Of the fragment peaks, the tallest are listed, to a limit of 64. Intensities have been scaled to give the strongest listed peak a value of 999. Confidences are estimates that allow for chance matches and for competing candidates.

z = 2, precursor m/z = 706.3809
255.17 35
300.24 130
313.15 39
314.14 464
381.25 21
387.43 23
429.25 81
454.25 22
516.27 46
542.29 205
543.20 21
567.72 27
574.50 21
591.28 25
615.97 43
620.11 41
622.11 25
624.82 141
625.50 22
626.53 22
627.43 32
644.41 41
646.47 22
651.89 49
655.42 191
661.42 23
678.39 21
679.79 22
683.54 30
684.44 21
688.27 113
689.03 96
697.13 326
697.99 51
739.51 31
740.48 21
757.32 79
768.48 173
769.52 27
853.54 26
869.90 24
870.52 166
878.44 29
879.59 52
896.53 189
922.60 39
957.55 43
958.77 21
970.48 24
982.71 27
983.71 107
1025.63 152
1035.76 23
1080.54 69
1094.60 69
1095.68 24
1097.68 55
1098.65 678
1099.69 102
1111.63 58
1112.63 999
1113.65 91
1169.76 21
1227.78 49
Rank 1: YK[Label:13C(6)15N(2)]SEQLILDER[Label:13C(6)15N(4)]
Confidence in the match: very high, 99%
Could also be: none
Modified residues: a heavy SILAC label on K2 and a heavy SILAC label on R11
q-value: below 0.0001
Protein match: Small heat shock protein Hsp20 (NWMN_2287, A0A0H3KET3)
Position in protein: 82-92
Organism: Staphylococcus aureus
Order not shown by the fragments: none
Peak assignments: 314.14 = y2; 429.25 = y3; 542.29 = y4; 655.42 = y5; 768.48 = y6; 896.53 = y7; 1025.63 = y8; 1112.63 = y9; 624.82 = y10++; 300.24 = b2; 516.27 = b4; 644.41 = b5; 757.32 = b6; 870.52 = b7; 983.71 = b8; 1098.65 = b9; 1227.78 = b10; 878.44 = y7-H2O; 879.59 = y7-NH3; 1094.60 = y9-H2O; 627.43 = b5-NH3; 739.51 = b6-H2O; 853.54 = b7-NH3; 1080.54 = b9-H2O; 697.13 = parent-H2O++; 543.20 = y4 isotope; 769.52 = y6 isotope; 1099.69 = b9 isotope; 1113.65 = y9 isotope

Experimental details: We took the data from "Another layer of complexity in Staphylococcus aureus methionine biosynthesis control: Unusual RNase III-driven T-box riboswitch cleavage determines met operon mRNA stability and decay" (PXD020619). The sample was taken from Staphylococcus aureus subsp. aureus str. Newman. Enzymatic digestion was performed using trypsin. Peptides were fragmented with CID. The fragment scans are low resolution (about ±0.5 m/z).